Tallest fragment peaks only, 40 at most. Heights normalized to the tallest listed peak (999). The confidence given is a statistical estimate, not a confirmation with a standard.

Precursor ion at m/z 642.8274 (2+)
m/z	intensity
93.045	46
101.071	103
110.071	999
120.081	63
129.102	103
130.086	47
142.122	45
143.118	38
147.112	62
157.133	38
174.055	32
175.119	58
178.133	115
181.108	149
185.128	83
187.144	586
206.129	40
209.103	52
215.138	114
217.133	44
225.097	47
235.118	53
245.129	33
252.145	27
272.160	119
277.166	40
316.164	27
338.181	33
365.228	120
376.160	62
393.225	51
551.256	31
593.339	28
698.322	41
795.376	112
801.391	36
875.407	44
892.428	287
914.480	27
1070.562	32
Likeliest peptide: LAAHPPFASW(diox)R
Posterior probability: 90%
Theoretical neutral mass: 1283.6411 Da; Precursor mass error: -0.7 ppm; Explained intensity: 58%; Measured neutral mass: 1283.640 Da
Annotated peaks:
175.119,y1
551.256,y4
698.322,y5
795.376,y6
892.428,y7
185.128,b2
393.225,b4
376.160,y2-NH3
875.407,y7-NH3
157.133,a2
365.228,a4
181.108,int(AH-CO)
209.103,int(AH)
217.133,int(PF-CO)
235.118,int(HP)
245.129,int(PF)
316.164,int(PFA)
110.071,Imm-H
120.081,Imm-F

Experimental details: Enzyme: trypsin. Fragmentation = HCD.